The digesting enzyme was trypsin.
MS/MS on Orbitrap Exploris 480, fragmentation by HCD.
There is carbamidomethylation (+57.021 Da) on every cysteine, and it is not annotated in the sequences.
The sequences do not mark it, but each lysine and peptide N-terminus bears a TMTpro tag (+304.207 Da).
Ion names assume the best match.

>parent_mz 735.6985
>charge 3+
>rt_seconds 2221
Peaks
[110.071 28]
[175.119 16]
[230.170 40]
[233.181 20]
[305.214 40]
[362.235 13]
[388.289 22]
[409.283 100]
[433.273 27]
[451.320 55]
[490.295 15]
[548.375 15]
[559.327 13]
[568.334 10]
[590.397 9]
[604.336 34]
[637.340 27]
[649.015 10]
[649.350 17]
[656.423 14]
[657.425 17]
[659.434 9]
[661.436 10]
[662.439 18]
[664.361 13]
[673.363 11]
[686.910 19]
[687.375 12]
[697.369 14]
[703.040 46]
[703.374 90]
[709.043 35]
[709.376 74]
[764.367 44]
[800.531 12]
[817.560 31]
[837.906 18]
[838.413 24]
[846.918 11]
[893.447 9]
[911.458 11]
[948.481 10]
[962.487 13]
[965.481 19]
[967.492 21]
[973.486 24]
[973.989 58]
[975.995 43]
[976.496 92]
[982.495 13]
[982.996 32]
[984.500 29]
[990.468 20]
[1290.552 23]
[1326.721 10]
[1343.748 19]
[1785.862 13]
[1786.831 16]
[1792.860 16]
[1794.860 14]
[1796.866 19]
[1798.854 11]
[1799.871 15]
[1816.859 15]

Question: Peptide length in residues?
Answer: Peptide length = 14 residues.

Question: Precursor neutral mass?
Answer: The expression (m/z − 1.00728) × 3 evaluates to 2204.074 Da.

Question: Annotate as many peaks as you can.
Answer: y4²⁺ (409.283), prec-H3PO4³⁺ isotope (703.374), y1 (451.320), prec-H3PO4³⁺ (703.040), b5 (764.367), cleaved tag (305.214), b4 (604.336), y4 (817.560), b2 (433.273), b10-H3PO4 (1290.552), b7 (990.468), y9-H3PO4 (1343.748), b3 (490.295), b1 (362.235), y7-H3PO4²⁺ (559.327), y4-NH3 (800.531), y2-NH3 (590.397)

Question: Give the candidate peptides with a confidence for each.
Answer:
1) GAGNCPECGT(+79.97)PLRK [99%]

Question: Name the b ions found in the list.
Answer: b1, b2, b3, b4, b5 and b7.

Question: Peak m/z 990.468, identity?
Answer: m/z 990.468 represents b7, namely the first 7 residues (GAGNCPE), charge 1+.

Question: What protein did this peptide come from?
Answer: CDK-activating kinase assembly factor MAT1 (MNAT1, P51948), residues 42 to 55.

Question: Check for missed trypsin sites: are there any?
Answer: Uncut after R13; total 1.